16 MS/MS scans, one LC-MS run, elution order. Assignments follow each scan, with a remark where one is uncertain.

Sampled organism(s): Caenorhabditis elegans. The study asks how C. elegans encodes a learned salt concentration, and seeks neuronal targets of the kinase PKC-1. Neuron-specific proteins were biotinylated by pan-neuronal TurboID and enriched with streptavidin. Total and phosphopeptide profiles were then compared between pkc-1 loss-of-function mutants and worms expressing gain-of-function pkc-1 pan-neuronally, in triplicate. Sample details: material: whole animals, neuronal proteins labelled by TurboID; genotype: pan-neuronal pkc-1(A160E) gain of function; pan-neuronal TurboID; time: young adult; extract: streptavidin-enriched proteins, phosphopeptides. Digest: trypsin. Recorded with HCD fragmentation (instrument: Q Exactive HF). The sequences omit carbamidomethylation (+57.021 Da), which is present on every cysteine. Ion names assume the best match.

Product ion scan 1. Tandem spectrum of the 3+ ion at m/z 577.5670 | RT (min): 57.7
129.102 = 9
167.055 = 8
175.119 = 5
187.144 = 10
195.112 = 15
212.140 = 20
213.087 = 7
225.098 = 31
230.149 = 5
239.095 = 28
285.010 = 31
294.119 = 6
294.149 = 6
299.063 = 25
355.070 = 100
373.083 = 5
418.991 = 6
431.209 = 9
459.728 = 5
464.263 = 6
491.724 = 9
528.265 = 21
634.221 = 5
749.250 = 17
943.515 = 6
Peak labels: [(225.098, "b2"), (528.265, "y4"), (749.250, "b6"), (491.724, "y8++"), (431.209, "y3"), (129.102, "y1-H2O"), (294.149, "y2"), (294.119, "b3-H3PO4"), (464.263, "y4-CH4SO"), (459.728, "y8-CH4SO++"), (634.221, "b5"), (230.149, "y2-CH4SO")]
Peptide candidates:
1. SHS(+79.97)LEDPDQNPHM(+15.99)K (confidence 95%)

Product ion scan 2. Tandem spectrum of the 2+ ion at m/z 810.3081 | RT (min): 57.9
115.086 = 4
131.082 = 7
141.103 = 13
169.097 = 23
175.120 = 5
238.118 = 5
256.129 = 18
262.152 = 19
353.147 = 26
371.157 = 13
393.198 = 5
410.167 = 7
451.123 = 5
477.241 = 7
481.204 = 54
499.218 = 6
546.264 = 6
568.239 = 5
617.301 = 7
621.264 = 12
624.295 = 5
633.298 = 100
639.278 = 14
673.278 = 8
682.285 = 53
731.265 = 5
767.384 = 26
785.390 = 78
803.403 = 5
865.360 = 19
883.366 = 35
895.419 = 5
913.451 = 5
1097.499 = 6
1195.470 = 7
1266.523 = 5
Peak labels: [(785.390, "y9-H3PO4"), (682.285, "y15-H3PO4++"), (883.366, "y9"), (169.097, "internal AP"), (262.152, "y2"), (865.360, "y9-H2O"), (256.129, "b3"), (639.278, "b8-H3PO4"), (141.103, "internal AP-CO"), (477.241, "y5"), (1195.470, "y13-H3PO4"), (131.082, "a2"), (617.301, "y7-H3PO4"), (546.264, "y6-H3PO4"), (913.451, "y11-H3PO4"), (1266.523, "y14-H3PO4"), (175.120, "y1"), (393.198, "y9-H3PO4++"), (731.265, "y15++"), (568.239, "b7-H3PO4"), (451.123, "internal PAS(+79.97)D"), (238.118, "b3-H2O")]
Peptide candidates:
1. SAPAS(+79.97)DGAPAAS(+79.97)AGSSR (confidence 90%)
2. SAPAS(+79.97)DGAPAASAGS(+79.97)SR (confidence 10%)
The site of the modification is ambiguous.

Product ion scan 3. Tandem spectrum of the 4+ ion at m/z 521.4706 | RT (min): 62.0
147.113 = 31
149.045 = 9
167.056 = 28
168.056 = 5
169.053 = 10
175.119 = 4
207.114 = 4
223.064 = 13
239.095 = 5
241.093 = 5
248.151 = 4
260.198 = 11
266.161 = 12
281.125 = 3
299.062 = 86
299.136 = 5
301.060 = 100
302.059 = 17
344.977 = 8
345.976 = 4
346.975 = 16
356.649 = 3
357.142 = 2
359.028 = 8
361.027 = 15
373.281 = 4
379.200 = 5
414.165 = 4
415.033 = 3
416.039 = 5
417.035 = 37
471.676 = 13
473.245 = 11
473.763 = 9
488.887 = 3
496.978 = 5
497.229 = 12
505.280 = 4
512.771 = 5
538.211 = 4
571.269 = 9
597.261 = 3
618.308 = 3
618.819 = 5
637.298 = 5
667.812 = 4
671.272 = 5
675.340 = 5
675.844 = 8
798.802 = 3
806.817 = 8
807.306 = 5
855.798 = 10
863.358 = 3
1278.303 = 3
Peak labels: [(147.113, "y1"), (471.676, "b8++"), (497.229, "prec-H3PO4++++ isotope"), (266.161, "b2"), (260.198, "y2"), (855.798, "b14++"), (571.269, "y9++"), (806.817, "b14-H3PO4++"), (496.978, "prec-H3PO4++++"), (299.136, "b5++"), (637.298, "y11-H3PO4++"), (414.165, "b7++"), (373.281, "y3"), (248.151, "b2-H2O"), (356.649, "b6++"), (863.358, "b15-H3PO4++"), (597.261, "b5")]
Peptide candidates:
1. HKSEDDDDTRNS(+79.97)DDILK (confidence 80%)
2. HKSEDDDDT(+79.97)RNSDDILK (confidence 20%)
The site of the modification is ambiguous.

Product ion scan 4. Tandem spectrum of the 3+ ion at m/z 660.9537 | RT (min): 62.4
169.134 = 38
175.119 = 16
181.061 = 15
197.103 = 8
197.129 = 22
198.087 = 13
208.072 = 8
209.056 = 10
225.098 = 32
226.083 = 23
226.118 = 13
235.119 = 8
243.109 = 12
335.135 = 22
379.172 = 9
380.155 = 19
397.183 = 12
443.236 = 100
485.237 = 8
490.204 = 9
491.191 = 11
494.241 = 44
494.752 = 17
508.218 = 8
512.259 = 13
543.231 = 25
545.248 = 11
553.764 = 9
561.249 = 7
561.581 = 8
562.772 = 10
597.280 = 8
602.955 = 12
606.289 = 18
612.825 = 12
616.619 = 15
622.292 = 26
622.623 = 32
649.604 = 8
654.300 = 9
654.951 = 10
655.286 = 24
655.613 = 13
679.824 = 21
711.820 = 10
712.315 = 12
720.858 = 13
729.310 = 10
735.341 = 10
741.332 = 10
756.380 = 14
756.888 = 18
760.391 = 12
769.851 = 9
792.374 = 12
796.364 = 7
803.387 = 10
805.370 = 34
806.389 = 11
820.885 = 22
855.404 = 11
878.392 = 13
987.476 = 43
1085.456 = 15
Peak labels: [(443.236, "y4"), (494.241, "y10-H3PO4++"), (987.476, "y10-H3PO4"), (225.098, "b2-H2O"), (543.231, "y10++"), (226.083, "b2-NH3"), (820.885, "y16-H3PO4++"), (679.824, "y13-H3PO4++"), (380.155, "b4-NH3"), (606.289, "y12-H3PO4++"), (175.119, "y1"), (1085.456, "y10"), (512.259, "y5-H3PO4"), (226.118, "internal PQ"), (878.392, "b8-H2O"), (397.183, "b4"), (792.374, "y15-H3PO4++"), (243.109, "b2"), (741.332, "b7-H2O"), (562.772, "y11-H3PO4++"), (803.387, "y8-H3PO4"), (654.951, "prec-H2O+++"), (379.172, "b4-H2O"), (654.300, "b6-H2O"), (561.581, "y15+++ isotope"), (508.218, "b5-NH3"), (235.119, "internal HP"), (597.280, "internal PQFSH"), (561.249, "y15+++")]
Peptide candidates:
1. QNGPQFSHPSGPHS(+79.97)PGNR (confidence 99%)

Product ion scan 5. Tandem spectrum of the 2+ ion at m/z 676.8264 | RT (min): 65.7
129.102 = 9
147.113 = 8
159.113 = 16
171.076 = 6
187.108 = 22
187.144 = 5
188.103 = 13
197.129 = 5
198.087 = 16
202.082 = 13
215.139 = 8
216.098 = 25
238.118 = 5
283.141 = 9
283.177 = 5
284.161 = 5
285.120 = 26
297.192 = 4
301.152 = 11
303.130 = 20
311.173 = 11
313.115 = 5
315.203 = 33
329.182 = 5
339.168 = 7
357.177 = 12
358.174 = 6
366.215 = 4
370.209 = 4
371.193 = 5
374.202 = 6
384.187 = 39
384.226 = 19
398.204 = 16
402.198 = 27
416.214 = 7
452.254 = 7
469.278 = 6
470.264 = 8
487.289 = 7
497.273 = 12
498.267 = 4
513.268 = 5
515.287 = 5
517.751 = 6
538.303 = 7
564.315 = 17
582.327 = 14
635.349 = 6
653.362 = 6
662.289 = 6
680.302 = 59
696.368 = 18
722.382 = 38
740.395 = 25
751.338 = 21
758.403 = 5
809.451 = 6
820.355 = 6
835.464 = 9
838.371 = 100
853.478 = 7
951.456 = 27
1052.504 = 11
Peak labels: [(838.371, "y8"), (680.302, "y6"), (384.187, "b4-H2O"), (315.203, "y3"), (951.456, "y9"), (402.198, "b4"), (285.120, "internal SNT-H2O"), (740.395, "y8-H3PO4"), (216.098, "internal NT"), (187.108, "b2"), (751.338, "y7"), (303.130, "internal SNT"), (384.226, "y4-H3PO4"), (198.087, "internal NT-H2O"), (159.113, "a2"), (582.327, "y6-H3PO4"), (202.082, "internal SN"), (188.103, "internal NT-CO"), (497.273, "b5-H2O"), (357.177, "internal SAPT"), (1052.504, "y10"), (311.173, "internal NTI-H2O"), (301.152, "b3"), (129.102, "y1-H2O"), (283.141, "b3-H2O"), (215.139, "internal TI"), (147.113, "y1"), (487.289, "a5"), (853.478, "y9-H3PO4"), (416.214, "internal SNTI"), (517.751, "y10-H2O++"), (820.355, "y8-H2O"), (374.202, "a4"), (653.362, "y7-H3PO4"), (662.289, "y6-H2O"), (515.287, "b5"), (329.182, "internal NTI"), (197.129, "internal TI-H2O"), (187.144, "internal TI-CO"), (297.192, "y3-H2O")]
Peptide candidates:
1. VSNTISAPTS(+79.97)PAK (confidence 98%)

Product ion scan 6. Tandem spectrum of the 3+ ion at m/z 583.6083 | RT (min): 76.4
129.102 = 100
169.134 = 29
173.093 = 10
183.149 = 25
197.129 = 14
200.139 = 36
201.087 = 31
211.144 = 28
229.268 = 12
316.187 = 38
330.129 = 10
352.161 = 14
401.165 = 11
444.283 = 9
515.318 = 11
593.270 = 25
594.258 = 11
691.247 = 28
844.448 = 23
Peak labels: [(316.187, "y3"), (691.247, "b7-H2O"), (844.448, "y8"), (352.161, "b4-H3PO4"), (515.318, "y5"), (401.165, "internal AEEA"), (330.129, "internal AEE"), (444.283, "y4")]
Peptide candidates:
1. GPS(+79.97)QTGTPVAEEAKPIS (confidence 50%)
2. GPSQTGT(+79.97)PVAEEAKPIS (confidence 30%)
3. GPSQT(+79.97)GTPVAEEAKPIS (confidence 10%)
The site of the modification is ambiguous.

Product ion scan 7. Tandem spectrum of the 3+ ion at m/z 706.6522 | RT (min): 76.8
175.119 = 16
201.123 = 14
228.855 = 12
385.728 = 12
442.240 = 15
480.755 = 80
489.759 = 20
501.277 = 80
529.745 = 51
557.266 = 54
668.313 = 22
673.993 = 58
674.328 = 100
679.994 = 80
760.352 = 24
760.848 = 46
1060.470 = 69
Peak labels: [(674.328, "prec-H3PO4+++ isotope"), (501.277, "y4"), (480.755, "y8-H3PO4++"), (1060.470, "b9"), (673.993, "prec-H3PO4+++"), (557.266, "b5"), (529.745, "y8++"), (760.352, "b13-H3PO4++"), (175.119, "y1"), (442.240, "b4"), (201.123, "a2")]
Peptide candidates:
1. DIGRDPQYDFRSS(+79.97)PQTR (confidence 80%)
2. DIGRDPQYDFRS(+79.97)SPQTR (confidence 10%)
The site of the modification is ambiguous.

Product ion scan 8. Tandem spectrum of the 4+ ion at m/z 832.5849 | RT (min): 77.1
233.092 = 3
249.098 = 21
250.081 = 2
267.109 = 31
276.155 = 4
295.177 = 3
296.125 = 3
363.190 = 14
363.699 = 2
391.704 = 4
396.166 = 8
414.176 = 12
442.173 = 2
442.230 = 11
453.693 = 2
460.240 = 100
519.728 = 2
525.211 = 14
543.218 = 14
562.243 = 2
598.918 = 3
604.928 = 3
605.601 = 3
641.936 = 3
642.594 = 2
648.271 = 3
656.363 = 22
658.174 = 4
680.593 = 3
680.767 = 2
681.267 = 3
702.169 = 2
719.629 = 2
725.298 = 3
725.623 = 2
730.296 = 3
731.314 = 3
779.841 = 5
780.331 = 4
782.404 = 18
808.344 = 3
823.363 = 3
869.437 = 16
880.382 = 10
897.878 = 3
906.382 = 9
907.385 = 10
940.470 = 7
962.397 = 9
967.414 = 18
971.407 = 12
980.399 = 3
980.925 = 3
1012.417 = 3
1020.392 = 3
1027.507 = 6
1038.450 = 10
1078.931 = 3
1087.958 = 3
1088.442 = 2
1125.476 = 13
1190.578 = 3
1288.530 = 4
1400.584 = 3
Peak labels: [(460.240, "y4"), (267.109, "b2"), (656.363, "y6"), (249.098, "b2-H2O"), (967.414, "y9"), (782.404, "y8-H3PO4"), (869.437, "y9-H3PO4"), (543.218, "b4"), (525.211, "b4-H2O"), (363.190, "y3"), (1125.476, "y11"), (414.176, "b3"), (971.407, "b17-H3PO4++"), (442.230, "y4-H2O"), (880.382, "y8"), (1038.450, "y10"), (396.166, "b3-H2O"), (940.470, "y10-H3PO4"), (1027.507, "y11-H3PO4"), (779.841, "b13++"), (276.155, "y2"), (1288.530, "y12"), (391.704, "y8-H3PO4++"), (808.344, "b14++"), (681.267, "b11++ isotope"), (680.593, "b17+++"), (1190.578, "y12-H3PO4"), (730.296, "b12++"), (1020.392, "b17++"), (823.363, "y7"), (519.728, "y10++"), (680.767, "b11++")]
Peptide candidates:
1. EHFEPEDDHSHVVGS(+79.97)QEYSASGS(+79.97)PVPSEK (confidence 98%)

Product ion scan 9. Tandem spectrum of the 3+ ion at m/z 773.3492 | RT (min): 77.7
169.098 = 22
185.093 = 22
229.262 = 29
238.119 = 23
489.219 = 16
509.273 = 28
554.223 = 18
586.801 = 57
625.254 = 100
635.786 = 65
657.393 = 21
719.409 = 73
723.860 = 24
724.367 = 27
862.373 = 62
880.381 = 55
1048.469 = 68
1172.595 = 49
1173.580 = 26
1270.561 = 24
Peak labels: [(625.254, "b6"), (719.409, "y6"), (1048.469, "b11"), (635.786, "y11++"), (862.373, "b9-H2O"), (586.801, "y11-H3PO4++"), (880.381, "b9"), (1172.595, "y11-H3PO4"), (509.273, "y4"), (1270.561, "y11"), (169.098, "internal AP"), (185.093, "internal SP"), (554.223, "b5"), (489.219, "b10++")]
Peptide candidates:
1. VDSHDAPASPAPSAES(+79.97)PIQAYK (confidence 85%)

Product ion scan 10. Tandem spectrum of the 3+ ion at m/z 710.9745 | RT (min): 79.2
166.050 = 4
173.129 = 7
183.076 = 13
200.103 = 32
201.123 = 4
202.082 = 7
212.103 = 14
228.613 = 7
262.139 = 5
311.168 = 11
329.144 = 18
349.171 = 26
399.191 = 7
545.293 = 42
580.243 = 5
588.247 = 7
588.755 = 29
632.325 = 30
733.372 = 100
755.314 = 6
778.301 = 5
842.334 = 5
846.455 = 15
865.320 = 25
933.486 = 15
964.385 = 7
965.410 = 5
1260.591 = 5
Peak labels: [(733.372, "y7"), (545.293, "y5"), (200.103, "b2"), (632.325, "y6"), (349.171, "y3"), (329.144, "b3"), (846.455, "y8"), (933.486, "y9"), (183.076, "b2-NH3"), (173.129, "internal SI-CO"), (202.082, "internal SN"), (755.314, "b7-H3PO4"), (262.139, "y2"), (201.123, "internal SI")]
Peptide candidates:
1. AQELS(+79.97)DESGSNSITSPVSDK (confidence 45%)
2. AQELSDES(+79.97)GSNSITSPVSDK (confidence 30%)
3. AQELSDESGS(+79.97)NSITSPVSDK (confidence 20%)
The site of the modification is ambiguous.

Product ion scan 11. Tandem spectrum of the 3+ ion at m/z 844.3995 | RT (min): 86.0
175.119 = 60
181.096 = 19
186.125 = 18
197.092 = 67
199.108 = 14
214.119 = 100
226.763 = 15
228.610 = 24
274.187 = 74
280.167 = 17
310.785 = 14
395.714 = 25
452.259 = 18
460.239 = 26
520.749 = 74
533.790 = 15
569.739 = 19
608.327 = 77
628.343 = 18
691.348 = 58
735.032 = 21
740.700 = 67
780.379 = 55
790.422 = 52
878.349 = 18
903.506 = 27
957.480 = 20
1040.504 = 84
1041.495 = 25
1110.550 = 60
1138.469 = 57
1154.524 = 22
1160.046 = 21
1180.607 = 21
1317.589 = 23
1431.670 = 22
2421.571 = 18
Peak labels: [(214.119, "b2"), (608.327, "y5-H3PO4"), (274.187, "y2"), (520.749, "y9-H3PO4++"), (197.092, "b2-NH3"), (1110.550, "y19-H3PO4++"), (175.119, "y1"), (691.348, "internal PTVQQH"), (1138.469, "y9"), (780.379, "y7-H3PO4"), (1317.589, "y11-H3PO4"), (1154.524, "y10-H3PO4"), (569.739, "y9++"), (181.096, "internal PT-H2O"), (878.349, "y7"), (186.125, "a2"), (199.108, "internal PT")]
Peptide candidates:
1. VNPTVQQHVIYNPYGDHQS(+79.97)VR (confidence 90%)

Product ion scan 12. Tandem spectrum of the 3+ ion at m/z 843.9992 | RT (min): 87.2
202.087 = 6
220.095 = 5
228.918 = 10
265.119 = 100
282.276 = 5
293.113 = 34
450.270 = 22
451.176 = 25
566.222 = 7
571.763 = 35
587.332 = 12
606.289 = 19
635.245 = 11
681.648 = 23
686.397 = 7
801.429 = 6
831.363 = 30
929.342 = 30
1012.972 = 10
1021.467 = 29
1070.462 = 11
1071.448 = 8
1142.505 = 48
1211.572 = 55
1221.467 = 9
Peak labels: [(265.119, "a2"), (1211.572, "y11-H3PO4"), (293.113, "b2"), (450.270, "y4"), (606.289, "y11-H3PO4++"), (587.332, "y5"), (1070.462, "y19-H3PO4++"), (1221.467, "b10"), (566.222, "internal PEDSH"), (686.397, "y6"), (801.429, "y7")]
Peptide candidates:
1. YEPEDSHS(+79.97)PVPS(+79.97)EDDVHGFVK (confidence 70%)
2. YEPEDS(+79.97)HSPVPS(+79.97)EDDVHGFVK (confidence 15%)
The site of the modification is ambiguous.

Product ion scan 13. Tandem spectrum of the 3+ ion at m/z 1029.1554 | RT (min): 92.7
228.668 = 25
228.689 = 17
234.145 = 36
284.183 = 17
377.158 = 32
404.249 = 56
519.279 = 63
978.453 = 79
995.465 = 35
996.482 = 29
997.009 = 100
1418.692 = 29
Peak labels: [(997.009, "b19++"), (978.453, "b9"), (996.482, "prec-H3PO4+++")]
Peptide candidates:
1. VEAVS(+79.97)IAIDDGKGRMLLGSDVNY(+79.97)YIAR (confidence 20%)
2. VEAVS(+79.97)IAIDDGKGRMLLGSDVNYY(+79.97)IAR (confidence 15%)
3. VEAVSIAIDDGKGRMLLGS(+79.97)DVNY(+79.97)YIAR (confidence 10%)
4. VEAVSIAIDDGKGRMLLGS(+79.97)DVNYY(+79.97)IAR (confidence 10%)
The site of the modification is ambiguous.

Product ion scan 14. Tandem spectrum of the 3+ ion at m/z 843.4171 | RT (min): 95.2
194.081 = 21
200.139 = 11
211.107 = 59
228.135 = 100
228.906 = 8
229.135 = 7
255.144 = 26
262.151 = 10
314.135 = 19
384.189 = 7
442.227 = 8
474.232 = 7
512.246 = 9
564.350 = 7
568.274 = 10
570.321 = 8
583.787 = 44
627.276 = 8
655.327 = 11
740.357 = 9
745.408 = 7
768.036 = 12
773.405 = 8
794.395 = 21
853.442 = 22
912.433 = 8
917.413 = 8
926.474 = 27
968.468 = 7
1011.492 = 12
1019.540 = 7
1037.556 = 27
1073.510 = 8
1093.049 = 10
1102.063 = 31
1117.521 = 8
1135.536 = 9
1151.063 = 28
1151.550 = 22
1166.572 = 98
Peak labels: [(228.135, "b2"), (1166.572, "y10"), (211.107, "b2-NH3"), (583.787, "y10++"), (1102.063, "y20-H3PO4++"), (1151.063, "y20++"), (255.144, "y2"), (853.442, "y7"), (314.135, "internal PSE"), (200.139, "a2"), (655.327, "internal PTDLLD"), (512.246, "y4"), (740.357, "y6"), (627.276, "y5"), (442.227, "internal PSEK"), (570.321, "internal PSEKK"), (384.189, "y3"), (968.468, "y8")]
Peptide candidates:
1. VQPSEKKS(+79.97)PTTVPTDLLDQEVH (confidence 65%)
2. VQPSEKKSPT(+79.97)TVPTDLLDQEVH (confidence 10%)
3. VQPSEKKSPTT(+79.97)VPTDLLDQEVH (confidence 5%)
4. VQPS(+79.97)EKKSPTTVPTDLLDQEVH (confidence 5%)
The site of the modification is ambiguous.

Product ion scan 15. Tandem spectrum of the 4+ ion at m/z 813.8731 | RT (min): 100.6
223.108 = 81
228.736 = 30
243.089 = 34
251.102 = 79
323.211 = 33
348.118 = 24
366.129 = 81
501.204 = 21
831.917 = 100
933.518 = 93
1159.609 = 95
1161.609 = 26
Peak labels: [(831.917, "y14++"), (1159.609, "y10"), (933.518, "y8"), (366.129, "b3"), (223.108, "a2"), (251.102, "b2"), (348.118, "b3-H2O")]
Peptide candidates:
1. YSDYDGTSRLPS(+79.97)PAPPKT(+79.97)PEPAYTVLNR (confidence 40%)
2. YSDYDGTS(+79.97)RLPSPAPPKT(+79.97)PEPAYTVLNR (confidence 10%)
3. YSDYDGT(+79.97)SRLPSPAPPKT(+79.97)PEPAYTVLNR (confidence 5%)
The site of the modification is ambiguous.

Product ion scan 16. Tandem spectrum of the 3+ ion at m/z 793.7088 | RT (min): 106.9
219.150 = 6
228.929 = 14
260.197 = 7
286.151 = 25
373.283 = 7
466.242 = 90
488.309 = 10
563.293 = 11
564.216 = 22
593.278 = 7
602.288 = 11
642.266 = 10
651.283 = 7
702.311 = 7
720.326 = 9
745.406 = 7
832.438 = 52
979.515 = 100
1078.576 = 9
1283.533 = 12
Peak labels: [(979.515, "y8"), (466.242, "b4-H3PO4"), (832.438, "y7"), (286.151, "b2"), (564.216, "b4"), (1283.533, "b11-H2O"), (602.288, "b11-H3PO4++"), (563.293, "b5-H3PO4"), (642.266, "b11-H2O++"), (488.309, "y4"), (1078.576, "y9"), (651.283, "b11++"), (745.406, "y6"), (373.283, "y3"), (260.197, "y2")]
Peptide candidates:
1. REPT(+79.97)PPPTEDTVFSQEDLIK (confidence 99%)